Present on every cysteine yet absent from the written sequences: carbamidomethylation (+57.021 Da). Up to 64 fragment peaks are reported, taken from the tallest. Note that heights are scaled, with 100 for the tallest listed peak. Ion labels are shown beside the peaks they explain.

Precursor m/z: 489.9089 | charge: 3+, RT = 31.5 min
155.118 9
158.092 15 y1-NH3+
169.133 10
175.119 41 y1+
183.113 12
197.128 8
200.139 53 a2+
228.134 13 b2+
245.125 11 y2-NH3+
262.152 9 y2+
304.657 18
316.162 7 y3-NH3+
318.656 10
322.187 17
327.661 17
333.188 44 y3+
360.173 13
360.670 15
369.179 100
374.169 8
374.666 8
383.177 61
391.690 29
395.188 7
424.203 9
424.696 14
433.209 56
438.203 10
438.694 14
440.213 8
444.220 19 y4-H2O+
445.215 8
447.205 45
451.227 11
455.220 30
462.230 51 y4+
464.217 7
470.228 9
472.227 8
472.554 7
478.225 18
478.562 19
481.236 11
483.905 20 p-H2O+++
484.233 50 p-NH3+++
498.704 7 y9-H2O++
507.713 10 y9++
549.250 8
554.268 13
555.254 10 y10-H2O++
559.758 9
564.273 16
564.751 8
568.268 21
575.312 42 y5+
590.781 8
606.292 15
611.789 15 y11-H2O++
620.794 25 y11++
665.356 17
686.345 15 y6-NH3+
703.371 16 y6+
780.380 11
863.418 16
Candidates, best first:
- NLLLSGEQLEASR plus a calcium ion in place of two protons (+37.947 Da), site not determined, 0.90
Species: Mus musculus | Precursor neutral mass: 1466.705 Da

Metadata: This sample is of Mus musculus origin. Sample conditions: material: cerebral cortex; treatment: naive (no nerve injury); fraction: 5. The proteins had been digested by trypsin. Spectra were recorded on Orbitrap Fusion using HCD fragmentation.